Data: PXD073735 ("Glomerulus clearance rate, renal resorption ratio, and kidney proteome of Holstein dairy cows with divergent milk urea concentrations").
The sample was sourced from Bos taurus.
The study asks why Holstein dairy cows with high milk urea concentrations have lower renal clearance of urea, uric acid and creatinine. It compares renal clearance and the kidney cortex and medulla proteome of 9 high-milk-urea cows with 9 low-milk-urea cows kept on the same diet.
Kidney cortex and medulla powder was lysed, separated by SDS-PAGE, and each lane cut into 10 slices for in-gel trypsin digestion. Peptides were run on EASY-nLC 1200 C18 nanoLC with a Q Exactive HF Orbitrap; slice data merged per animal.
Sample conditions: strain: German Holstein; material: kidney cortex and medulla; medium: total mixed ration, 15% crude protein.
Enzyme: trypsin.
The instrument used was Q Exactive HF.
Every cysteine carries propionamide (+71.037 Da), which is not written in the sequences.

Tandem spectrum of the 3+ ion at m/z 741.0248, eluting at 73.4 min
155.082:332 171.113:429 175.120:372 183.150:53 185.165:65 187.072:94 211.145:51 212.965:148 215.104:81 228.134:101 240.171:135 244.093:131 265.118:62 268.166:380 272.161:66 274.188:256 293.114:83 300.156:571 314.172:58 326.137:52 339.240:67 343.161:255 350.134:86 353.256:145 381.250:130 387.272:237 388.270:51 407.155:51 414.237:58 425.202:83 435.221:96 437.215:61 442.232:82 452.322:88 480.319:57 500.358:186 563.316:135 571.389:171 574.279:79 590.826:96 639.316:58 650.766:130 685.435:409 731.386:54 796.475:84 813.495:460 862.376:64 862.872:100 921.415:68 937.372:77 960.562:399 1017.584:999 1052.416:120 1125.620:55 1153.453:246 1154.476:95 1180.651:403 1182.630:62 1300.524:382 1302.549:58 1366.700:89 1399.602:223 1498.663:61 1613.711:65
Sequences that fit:
* GPLLVQDVVFTDEM(diox)AHFDR - high, 90%
Modifications: dioxidation on M14 | Monoisotopic mass: 2220.0521 Da | Precursor error: +0.2 ppm | Bonds covered: 14 of 18 | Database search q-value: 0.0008 | Protein match: Catalase (CAT, P00432) | Observed mass: 2220.053 Da | Residues whose order the peaks leave open: G1-P2, E13-A15, F17-D18
Annotated peaks:
- 155.082: b2+
- 175.120: y1+
- 240.171: a3+
- 268.166: b3+
- 314.172: DVV internal
- 343.161: VQD internal
- 353.256: a4+
- 381.250: b4+
- 437.215: y3+
- 442.232: VQDV internal
- 452.322: a5+
- 480.319: b5+
- 574.279: y4+
- 650.766: y10++
- 862.376: y14-H2O++
- 862.872: y14-NH3++
- 937.372: y7+
- 1052.416: y8+
- 1153.453: y9+
- 1300.524: y10+
- 1399.602: y11+
- 1498.663: y12+
- 1613.711: y13+